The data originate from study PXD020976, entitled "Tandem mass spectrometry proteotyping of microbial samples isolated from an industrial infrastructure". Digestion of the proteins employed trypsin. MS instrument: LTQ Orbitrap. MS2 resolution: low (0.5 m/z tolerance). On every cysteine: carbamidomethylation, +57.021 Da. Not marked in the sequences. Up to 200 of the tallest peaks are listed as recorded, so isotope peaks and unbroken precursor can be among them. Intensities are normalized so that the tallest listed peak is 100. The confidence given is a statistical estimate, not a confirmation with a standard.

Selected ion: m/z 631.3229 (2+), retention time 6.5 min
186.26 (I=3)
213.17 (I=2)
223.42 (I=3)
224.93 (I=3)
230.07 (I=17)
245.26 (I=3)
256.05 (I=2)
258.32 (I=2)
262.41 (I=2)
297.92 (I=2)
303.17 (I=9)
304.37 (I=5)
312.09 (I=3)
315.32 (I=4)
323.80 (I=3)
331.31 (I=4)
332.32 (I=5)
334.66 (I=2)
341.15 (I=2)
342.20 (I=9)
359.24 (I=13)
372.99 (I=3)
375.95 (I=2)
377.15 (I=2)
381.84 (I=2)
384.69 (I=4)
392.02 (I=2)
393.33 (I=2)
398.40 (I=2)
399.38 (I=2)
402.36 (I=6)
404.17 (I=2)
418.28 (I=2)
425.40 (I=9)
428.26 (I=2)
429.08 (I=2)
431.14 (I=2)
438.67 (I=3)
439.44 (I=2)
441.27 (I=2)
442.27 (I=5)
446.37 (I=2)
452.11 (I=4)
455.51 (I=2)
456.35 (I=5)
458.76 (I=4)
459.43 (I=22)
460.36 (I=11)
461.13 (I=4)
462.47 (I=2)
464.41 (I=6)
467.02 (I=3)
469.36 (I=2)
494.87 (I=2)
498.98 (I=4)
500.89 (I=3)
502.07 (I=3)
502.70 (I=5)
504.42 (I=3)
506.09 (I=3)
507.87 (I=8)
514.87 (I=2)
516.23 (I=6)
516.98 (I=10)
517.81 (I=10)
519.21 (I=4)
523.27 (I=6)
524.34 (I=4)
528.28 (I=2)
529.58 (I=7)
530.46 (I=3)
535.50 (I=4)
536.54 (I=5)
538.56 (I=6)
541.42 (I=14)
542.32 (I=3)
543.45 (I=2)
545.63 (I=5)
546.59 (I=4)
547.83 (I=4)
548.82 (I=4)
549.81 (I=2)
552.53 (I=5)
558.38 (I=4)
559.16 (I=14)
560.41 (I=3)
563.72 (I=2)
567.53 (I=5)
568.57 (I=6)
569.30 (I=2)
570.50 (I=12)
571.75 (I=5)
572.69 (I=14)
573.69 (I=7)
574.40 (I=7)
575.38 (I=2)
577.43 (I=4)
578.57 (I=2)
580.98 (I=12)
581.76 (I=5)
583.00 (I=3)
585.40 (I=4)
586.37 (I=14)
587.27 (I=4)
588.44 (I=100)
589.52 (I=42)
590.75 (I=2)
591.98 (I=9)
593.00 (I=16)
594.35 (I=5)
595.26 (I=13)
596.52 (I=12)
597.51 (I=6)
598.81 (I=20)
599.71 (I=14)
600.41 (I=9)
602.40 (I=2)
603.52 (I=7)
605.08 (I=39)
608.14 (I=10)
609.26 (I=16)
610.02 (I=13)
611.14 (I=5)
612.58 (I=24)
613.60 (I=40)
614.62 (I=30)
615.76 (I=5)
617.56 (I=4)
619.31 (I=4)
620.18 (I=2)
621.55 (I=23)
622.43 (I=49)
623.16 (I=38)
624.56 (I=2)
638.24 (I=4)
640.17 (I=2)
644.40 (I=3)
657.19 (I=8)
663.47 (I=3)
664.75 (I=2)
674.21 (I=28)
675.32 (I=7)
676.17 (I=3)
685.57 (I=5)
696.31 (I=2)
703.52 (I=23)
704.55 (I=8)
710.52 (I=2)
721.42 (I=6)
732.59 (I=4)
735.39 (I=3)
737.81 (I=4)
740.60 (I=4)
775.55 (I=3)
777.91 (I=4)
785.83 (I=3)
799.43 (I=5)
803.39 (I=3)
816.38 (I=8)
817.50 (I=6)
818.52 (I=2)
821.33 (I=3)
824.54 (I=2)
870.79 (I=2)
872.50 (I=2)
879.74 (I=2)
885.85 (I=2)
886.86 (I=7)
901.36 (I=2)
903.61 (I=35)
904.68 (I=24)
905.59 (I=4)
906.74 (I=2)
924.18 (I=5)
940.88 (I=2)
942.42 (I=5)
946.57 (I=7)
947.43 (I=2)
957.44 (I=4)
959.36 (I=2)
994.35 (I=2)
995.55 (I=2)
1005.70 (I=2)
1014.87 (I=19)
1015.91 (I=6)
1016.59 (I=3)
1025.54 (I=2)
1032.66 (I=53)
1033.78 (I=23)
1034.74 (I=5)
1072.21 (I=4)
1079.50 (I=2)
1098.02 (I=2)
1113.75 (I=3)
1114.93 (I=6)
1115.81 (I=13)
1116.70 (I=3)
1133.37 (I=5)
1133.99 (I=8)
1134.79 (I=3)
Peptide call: TQESLDEGVRK
P(correct): 0.99
Theoretical neutral mass: 1260.6310 Da
Precursor mass error: +0.2 ppm
Bond coverage: 8 of 10
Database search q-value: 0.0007
Protein: Succinate dehydrogenase [ubiquinone] flavoprotein subunit, mitochondrial (LEL_04866, A0A162K7G5)
Protein positions: 603-613
Precursor neutral mass: 1260.631 Da
Order not shown by the fragments: S4-L5, R10-K11
Assigned peaks:
  588.44 y5
  1032.66 y9
  622.43 p-H2O++
  589.52 y5 isotope
  903.61 y8
  904.68 y8 isotope
  703.52 y6
  1033.78 y9 isotope
  459.43 y4
  230.07 b2
  541.42 b5-H2O
  359.24 b3
  580.98 y10++
  516.98 y9++
  303.17 y2
  342.20 b3-NH3
  704.55 y6 isotope
  402.36 y3
  803.39 b7
  428.26 b4-H2O